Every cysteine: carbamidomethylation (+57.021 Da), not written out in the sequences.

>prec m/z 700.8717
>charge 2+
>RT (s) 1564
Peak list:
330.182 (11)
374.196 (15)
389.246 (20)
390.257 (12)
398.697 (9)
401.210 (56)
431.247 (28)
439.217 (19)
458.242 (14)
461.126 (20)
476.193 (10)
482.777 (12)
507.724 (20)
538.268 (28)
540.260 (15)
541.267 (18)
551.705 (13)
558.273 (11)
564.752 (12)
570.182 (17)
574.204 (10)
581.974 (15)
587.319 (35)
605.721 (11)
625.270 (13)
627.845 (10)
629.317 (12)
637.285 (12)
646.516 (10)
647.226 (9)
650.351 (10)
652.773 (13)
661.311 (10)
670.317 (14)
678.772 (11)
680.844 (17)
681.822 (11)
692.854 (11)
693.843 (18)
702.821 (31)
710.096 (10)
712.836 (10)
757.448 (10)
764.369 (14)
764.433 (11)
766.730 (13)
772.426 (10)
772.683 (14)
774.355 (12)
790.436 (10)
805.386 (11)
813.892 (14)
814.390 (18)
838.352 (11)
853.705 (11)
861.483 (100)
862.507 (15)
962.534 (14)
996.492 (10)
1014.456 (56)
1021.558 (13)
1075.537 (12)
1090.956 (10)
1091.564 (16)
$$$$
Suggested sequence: unknown

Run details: Sample details: organism: Macaca fascicularis; material: sperm. The digesting enzyme was trypsin. Which instrument? timsTOF Pro.